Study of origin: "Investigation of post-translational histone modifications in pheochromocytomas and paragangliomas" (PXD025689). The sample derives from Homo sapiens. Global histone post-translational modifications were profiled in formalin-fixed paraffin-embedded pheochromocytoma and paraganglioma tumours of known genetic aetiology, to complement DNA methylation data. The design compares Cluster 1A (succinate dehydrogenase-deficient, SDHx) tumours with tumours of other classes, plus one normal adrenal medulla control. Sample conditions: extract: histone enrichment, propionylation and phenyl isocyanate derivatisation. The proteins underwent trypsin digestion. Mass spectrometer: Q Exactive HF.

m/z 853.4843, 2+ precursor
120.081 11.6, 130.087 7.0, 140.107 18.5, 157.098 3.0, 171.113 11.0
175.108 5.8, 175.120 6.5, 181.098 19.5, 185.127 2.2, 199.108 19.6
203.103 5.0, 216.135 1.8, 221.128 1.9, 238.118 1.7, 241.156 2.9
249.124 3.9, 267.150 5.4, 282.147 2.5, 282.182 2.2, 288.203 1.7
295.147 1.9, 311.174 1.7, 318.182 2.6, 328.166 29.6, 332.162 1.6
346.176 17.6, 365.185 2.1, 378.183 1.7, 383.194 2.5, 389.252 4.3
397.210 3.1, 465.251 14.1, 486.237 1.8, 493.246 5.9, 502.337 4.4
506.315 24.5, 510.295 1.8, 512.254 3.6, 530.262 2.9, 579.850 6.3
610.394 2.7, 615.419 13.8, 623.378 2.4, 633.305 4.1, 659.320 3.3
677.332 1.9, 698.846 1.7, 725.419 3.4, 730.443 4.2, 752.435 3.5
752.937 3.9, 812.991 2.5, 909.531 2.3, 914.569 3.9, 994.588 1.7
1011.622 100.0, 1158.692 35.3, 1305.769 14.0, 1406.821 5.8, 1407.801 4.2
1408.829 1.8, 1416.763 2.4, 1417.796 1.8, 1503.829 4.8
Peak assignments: 175.120 -> y1 | 288.203 -> y2 | 389.252 -> y3 | 502.337 -> y4 | 615.419 -> y5 | 730.443 -> y6 | 914.569 -> y7 | 1011.622 -> y8 | 506.315 -> y8^2+ | 1158.692 -> y9 | 579.850 -> y9^2+ | 1305.769 -> y10 | 1406.821 -> y11 | 752.435 -> y12^2+ | 203.103 -> b2 | 994.588 -> y8-17 | 282.147 -> b3-18 | 383.194 -> b4-18 | 530.262 -> b5-18 | 677.332 -> b6-18 | 175.108 -> a2 | 171.113 -> int. TP-28 | 181.098 -> int. TP-18 | 199.108 -> int. TP | 221.128 -> int. TF-28 | 249.124 -> int. TF | 267.150 -> int. FF-28 | 282.182 -> int. PK(prop) | 295.147 -> int. FF | 328.166 -> int. PTF-18 | 346.176 -> int. PTF | 397.210 -> int. PK(prop)D | 493.246 -> int. PTFF | 510.295 -> int. PK(prop)DI | 623.378 -> int. PK(prop)DIL | 120.081 -> imm. F | 752.937 -> y12^2+ isotope
Peptide matches:
1. TTPTFFPK(prop)DILTLR 90%
Elemental formula: C81H128N18O22; Monoisotopic mass: 1704.9451 Da; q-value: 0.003; Taxon: Homo sapiens; Neutral mass: 1704.954 Da